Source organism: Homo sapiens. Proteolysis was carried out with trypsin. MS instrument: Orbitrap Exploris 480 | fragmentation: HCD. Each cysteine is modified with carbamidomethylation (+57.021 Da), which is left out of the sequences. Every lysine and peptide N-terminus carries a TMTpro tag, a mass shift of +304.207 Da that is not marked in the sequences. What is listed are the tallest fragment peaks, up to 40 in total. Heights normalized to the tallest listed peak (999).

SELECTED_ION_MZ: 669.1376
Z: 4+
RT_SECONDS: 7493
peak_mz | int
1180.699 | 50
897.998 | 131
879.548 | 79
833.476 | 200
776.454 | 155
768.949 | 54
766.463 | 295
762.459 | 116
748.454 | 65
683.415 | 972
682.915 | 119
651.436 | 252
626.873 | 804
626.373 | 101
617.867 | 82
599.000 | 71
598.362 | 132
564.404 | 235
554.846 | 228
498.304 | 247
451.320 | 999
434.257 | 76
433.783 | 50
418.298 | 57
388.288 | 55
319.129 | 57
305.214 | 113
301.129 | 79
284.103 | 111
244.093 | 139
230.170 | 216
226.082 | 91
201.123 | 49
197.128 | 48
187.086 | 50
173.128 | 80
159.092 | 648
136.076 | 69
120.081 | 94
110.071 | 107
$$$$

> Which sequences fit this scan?
EKEISGLWNELDSLK - 99%

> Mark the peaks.
| m/z | ion |
|---|---|
| 159.092 | immonium W |
| 173.128 | IS-CO internal |
| 201.123 | IS internal |
| 226.082 | NE-H2O internal |
| 244.093 | NE internal |
| 301.129 | WN internal |
| 305.214 | tag ion |
| 433.783 | b2²⁺ |
| 434.257 | b1 |
| 451.320 | y1 |
| 498.304 | b3²⁺ |
| 554.846 | b4²⁺ |
| 564.404 | y2 |
| 598.362 | b5²⁺ |
| 617.867 | b6-H2O²⁺ |
| 626.873 | b6²⁺ |
| 651.436 | y3 |
| 683.415 | b7²⁺ |
| 748.454 | y4-H2O |
| 766.463 | y4 |
| 776.454 | b8²⁺ |
| 833.476 | b9²⁺ |
| 879.548 | y5 |
| 897.998 | b10²⁺ |

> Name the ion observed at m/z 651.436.
Peak m/z 651.436 -> y3: the last 3 residues (SLK), charge 1+.

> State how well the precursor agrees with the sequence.
Calc. m/z 669.1374, error +0.2 ppm.